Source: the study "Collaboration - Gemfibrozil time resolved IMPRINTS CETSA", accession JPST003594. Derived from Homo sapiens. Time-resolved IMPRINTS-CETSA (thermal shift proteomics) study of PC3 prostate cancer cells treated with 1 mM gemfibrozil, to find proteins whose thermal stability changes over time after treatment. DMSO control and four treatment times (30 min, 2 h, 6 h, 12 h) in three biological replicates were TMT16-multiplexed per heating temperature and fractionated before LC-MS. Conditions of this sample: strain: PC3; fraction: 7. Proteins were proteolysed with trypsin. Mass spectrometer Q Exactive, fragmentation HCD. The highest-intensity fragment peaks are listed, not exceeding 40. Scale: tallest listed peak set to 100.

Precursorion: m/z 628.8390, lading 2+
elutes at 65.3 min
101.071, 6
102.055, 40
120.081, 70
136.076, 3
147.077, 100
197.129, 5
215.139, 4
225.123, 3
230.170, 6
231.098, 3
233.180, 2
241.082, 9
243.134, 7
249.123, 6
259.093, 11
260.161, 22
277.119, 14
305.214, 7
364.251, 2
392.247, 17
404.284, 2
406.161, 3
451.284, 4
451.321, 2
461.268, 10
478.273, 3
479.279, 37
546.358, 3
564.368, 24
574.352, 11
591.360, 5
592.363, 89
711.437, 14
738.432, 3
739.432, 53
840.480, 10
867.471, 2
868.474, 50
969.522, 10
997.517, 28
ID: (tmtpro)-SSLFEELQ
How sure: confident
Modified residues: a TMTpro tag on the N-terminus; Formula: C50[13C]7H90N10[15N]2O19; Theoretical neutral mass: 1255.6621 Da; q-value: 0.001; Protein: Cytosolic purine 5'-nucleotidase (NT5C2, P49902); Taxon: Homo sapiens; Order not fixed by the main ion series: none
Marked peaks:
147.077,y_1 +Q
260.161,y_2 +L
392.247,b_1 +(tmtpro)-S
479.279,b_2 +S
592.363,b_3 +L
739.432,b_4 +F
868.474,b_5 +E
997.517,b_6 +E
243.134,y_2-NH3
461.268,b_2-H2O
574.352,b_3-H2O
364.251,a_1
451.284,a_2
564.368,a_3
711.437,a_4
840.480,a_5
969.522,a_6
231.098,int EE-CO
241.082,int EE-H2O
249.123,int FE-CO
259.093,int EE
277.119,int FE
406.161,int FEE
101.071,imm(Q)
102.055,imm(E)
120.081,imm(F)
305.214,whole tag